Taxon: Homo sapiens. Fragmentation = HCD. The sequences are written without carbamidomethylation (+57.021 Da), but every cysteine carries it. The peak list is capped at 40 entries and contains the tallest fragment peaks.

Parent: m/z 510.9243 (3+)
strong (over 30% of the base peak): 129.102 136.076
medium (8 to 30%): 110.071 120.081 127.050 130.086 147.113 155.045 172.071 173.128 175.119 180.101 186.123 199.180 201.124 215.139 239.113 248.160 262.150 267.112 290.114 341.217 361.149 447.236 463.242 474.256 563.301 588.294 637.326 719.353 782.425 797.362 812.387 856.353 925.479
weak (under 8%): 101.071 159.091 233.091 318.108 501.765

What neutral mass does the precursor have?
1529.751 Da, found by subtracting 1.00728 from the m/z and multiplying the difference by 3.

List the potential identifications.
GNYATVISHNPETK - 0.99

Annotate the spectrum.
147.113 (y1), 248.160 (y2), 474.256 (y4), 588.294 (y5), 812.387 (y7), 925.479 (y8), 463.242 (y8++), 563.301 (y10++), 172.071 (b2), 129.102 (y1-H2O), 130.086 (y1-NH3), 180.101 (y3-H2O++), 155.045 (b2-NH3), 318.108 (b3-NH3), 173.128 (internal TV-CO), 201.124 (internal TV), 110.071 (H immonium), 136.076 (Y immonium)

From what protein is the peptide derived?
Large ribosomal subunit protein uL2 (RPL8, P62917), residues 131 to 144.

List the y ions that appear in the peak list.
y1, y2, y4, y5, y7, y8 and y10.

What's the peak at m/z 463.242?
That peak, m/z 463.242, is y8++: the last 8 residues (ISHNPETK), charge 2+.